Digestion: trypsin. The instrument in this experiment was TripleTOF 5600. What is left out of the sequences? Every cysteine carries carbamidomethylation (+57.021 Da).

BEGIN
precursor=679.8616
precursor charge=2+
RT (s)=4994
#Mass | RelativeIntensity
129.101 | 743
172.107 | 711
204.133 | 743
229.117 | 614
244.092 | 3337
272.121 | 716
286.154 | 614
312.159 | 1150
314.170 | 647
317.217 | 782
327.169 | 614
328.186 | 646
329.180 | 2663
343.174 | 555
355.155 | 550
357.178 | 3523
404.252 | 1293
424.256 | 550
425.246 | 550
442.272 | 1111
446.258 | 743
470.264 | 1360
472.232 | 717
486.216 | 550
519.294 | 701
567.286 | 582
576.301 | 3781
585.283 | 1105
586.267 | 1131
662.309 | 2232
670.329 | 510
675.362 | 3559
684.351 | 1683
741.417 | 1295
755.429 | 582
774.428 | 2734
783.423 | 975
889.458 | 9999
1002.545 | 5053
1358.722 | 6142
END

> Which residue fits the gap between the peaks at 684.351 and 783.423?
A difference of 99.072 is observed; it matches valine (V), residue mass 99.068.

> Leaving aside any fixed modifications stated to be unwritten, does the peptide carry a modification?
No modification to report.

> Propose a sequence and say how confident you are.
AGDLIDVVGDSIGK
Assignment confidence: secure

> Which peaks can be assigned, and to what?
y1-H2O = 129.101, y2 = 204.133, internal-DL = 229.117, b3 = 244.092, internal-VGD = 272.121, internal-DVV = 314.170, y3 = 317.217, internal-IDV = 328.186, y7-H2O^2 = 329.180, b4 = 357.178, y4 = 404.252, b5 = 470.264, b6-H2O = 567.286, y6 = 576.301, b6 = 585.283, y7 = 675.362, b7 = 684.351, a8 = 755.429, y8 = 774.428, b8 = 783.423, y9 = 889.458, y10 = 1002.545

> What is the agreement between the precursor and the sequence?
The m/z calculates to 679.8617, so the error is -0.2 ppm.

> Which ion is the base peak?
You are looking at y9 at m/z 889.458, which corresponds to the last 9 residues (DVVGDSIGK), charge 1+.

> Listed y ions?
y2, y3, y4, y6, y7, y8, y9 and y10.

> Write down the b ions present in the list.
b3, b4, b5, b6, b7 and b8.